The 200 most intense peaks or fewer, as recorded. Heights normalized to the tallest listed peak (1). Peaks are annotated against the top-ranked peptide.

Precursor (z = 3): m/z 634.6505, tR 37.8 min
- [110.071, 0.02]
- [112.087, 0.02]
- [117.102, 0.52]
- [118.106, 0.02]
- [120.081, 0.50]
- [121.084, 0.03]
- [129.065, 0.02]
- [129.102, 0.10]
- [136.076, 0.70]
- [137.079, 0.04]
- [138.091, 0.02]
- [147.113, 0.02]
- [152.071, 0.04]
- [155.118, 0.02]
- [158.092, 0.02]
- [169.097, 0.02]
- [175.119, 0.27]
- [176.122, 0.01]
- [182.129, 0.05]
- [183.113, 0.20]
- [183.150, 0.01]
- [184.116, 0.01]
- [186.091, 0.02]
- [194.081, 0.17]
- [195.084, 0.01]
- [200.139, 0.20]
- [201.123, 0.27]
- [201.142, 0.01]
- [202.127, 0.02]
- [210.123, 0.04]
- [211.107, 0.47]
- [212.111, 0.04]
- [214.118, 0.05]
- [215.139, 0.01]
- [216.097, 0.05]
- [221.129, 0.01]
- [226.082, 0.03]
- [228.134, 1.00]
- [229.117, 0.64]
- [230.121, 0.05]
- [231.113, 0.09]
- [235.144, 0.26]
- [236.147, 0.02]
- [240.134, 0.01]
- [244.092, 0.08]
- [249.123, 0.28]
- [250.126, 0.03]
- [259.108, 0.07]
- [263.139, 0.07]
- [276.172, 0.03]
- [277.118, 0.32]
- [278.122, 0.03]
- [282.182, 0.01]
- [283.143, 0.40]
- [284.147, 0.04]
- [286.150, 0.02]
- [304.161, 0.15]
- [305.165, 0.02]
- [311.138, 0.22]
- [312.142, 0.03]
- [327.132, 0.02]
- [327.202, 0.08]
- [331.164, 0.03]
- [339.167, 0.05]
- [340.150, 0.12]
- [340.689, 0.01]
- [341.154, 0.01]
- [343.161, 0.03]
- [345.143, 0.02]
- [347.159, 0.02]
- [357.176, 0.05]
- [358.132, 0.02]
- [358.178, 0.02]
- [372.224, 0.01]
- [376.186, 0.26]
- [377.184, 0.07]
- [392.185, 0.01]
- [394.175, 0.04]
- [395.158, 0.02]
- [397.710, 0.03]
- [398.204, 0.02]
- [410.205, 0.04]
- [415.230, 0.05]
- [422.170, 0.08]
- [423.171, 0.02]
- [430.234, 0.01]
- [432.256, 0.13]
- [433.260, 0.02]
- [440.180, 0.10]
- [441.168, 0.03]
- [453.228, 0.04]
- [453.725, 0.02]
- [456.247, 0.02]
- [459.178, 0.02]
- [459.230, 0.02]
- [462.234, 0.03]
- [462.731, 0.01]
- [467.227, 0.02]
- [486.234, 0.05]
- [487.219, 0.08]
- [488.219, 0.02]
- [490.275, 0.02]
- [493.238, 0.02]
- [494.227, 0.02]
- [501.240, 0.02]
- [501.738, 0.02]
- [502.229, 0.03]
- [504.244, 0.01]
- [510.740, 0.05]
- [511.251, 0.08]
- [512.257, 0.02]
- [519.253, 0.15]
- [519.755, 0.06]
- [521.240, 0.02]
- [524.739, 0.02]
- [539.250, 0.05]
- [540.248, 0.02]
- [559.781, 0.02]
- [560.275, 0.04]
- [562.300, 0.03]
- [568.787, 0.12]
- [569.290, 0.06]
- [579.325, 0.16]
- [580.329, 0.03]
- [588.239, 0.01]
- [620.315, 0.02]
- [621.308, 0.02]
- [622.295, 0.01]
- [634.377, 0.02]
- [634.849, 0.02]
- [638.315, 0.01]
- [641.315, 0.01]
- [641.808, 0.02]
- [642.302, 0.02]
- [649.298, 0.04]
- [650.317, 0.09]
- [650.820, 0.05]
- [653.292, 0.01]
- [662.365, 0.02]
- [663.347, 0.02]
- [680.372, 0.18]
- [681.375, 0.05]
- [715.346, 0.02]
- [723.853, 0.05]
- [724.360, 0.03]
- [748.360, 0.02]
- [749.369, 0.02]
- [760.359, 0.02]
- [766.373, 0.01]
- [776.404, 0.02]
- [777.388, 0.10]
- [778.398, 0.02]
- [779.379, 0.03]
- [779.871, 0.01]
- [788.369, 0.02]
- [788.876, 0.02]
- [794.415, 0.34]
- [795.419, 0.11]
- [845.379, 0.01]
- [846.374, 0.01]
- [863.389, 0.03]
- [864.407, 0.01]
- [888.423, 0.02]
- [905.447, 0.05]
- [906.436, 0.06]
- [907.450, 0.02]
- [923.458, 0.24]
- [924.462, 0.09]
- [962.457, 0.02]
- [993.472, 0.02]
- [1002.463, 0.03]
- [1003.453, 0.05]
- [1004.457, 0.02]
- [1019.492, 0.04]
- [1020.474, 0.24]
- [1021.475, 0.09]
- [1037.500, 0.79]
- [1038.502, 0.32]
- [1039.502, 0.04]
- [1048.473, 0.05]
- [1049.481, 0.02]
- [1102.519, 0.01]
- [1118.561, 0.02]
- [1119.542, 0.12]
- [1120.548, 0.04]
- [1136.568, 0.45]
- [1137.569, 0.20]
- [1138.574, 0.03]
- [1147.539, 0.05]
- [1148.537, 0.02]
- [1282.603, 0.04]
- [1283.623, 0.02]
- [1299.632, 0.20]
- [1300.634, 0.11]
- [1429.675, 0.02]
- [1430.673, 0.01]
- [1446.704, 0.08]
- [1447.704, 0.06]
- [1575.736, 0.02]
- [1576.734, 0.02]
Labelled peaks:
* 175.12 = y1
* 304.16 = y2
* 432.26 = y3
* 579.33 = y4
* 680.37 = y5
* 340.69 = y5 2+
* 794.42 = y6
* 397.71 = y6 2+
* 923.46 = y7
* 462.23 = y7 2+
* 1037.50 = y8
* 519.25 = y8 2+
* 1136.57 = y9
* 568.79 = y9 2+
* 1299.63 = y10
* 650.32 = y10 2+
* 1446.70 = y11
* 723.85 = y11 2+
* 1575.74 = y12
* 788.37 = y12 2+
* 228.13 = b2
* 327.20 = b3
* 456.25 = b4
* 766.37 = b6
* 158.09 = y1-NH3
* 286.15 = y2-H2O
* 415.23 = y3-NH3
* 562.30 = y4-NH3
* 662.37 = y5-H2O
* 663.35 = y5-NH3
* 776.40 = y6-H2O
* 777.39 = y6-NH3
* 905.45 = y7-H2O
* 906.44 = y7-NH3
* 453.23 = y7-H2O 2+
* 1019.49 = y8-H2O
* 1020.47 = y8-NH3
* 510.74 = y8-NH3 2+
* 1118.56 = y9-H2O
* 1119.54 = y9-NH3
* 559.78 = y9-H2O 2+
* 560.28 = y9-NH3 2+
* 1282.60 = y10-NH3
* 641.32 = y10-H2O 2+
* 641.81 = y10-NH3 2+
* 1429.68 = y11-NH3
* 715.35 = y11-NH3 2+
* 210.12 = b2-H2O
* 211.11 = b2-NH3
* 748.36 = b6-H2O
* 962.46 = b8-NH3
* 200.14 = a2
* 201.12 = int. VE-CO
* 214.12 = int. VN
* 216.10 = int. NT
* 221.13 = int. TF-CO
* 226.08 = int. NE-H2O
* 229.12 = int. VE
* 231.11 = int. TF-H2O
* 235.14 = int. YV-CO
* 244.09 = int. NE
* 249.12 = int. TF
* 259.11 = int. EF-H2O
* 263.14 = int. YV
* 276.17 = int. FK
* 277.12 = int. EF
* 283.14 = int. FY-CO
* 311.14 = int. FY
* 339.17 = int. QVE-H2O
* 343.16 = int. VNE
* 357.18 = int. QVE
* 358.18 = int. VEF-H2O
* 376.19 = int. VEF
* 377.18 = int. YVN
* 410.21 = int. FYV
* 422.17 = int. EFY-H2O
* 440.18 = int. EFY
* 504.24 = int. QVEF
* 539.25 = int. VEFY
* 112.09 = immonium R-NH3
* 120.08 = immonium F
* 136.08 = immonium Y
* 121.08 = immonium F 13C
* 137.08 = immonium Y 13C
* 176.12 = y1 13C
* 201.14 = a2 13C
* 202.13 = int. VE-CO 13C
* 212.11 = b2-NH3 13C
* 230.12 = int. VE 13C
* 236.15 = int. YV-CO 13C
* 250.13 = int. TF 13C
* 278.12 = int. EF 13C
* 284.15 = int. FY-CO 13C
* 305.17 = y2 13C
* 312.14 = int. FY 13C
* 423.17 = int. EFY-H2O 13C
* 433.26 = y3 13C
* 462.73 = y7 2+ 13C
* 519.76 = y8 2+ 13C
* 569.29 = y9 2+ 13C
* 580.33 = y4 13C
* 650.82 = y10 2+ 13C
* 681.38 = y5 13C
* 724.36 = y11 2+ 13C
* 778.40 = y6-NH3 13C
* 788.88 = y12 2+ 13C
* 795.42 = y6 13C
* 924.46 = y7 13C
* 1021.48 = y8-NH3 13C
* 1038.50 = y8 13C
* 1039.50 = y8 13C2
* 1120.55 = y9-NH3 13C
* 1137.57 = y9 13C
* 1138.57 = y9 13C2
* 1300.63 = y10 13C
* 1430.67 = y11-NH3 13C
* 1447.70 = y11 13C
* 1576.73 = y12 13C
Proposed sequence: VQVEFYVNENTFKER [secure]
Modifications: none; Formula: C86H128N22O27; Explained intensity: 82%; Backbone bonds with an ion: 13 of 14; Order taken from the database: V1-Q2

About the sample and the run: Frag. method: HCD. Source: synthetic peptides.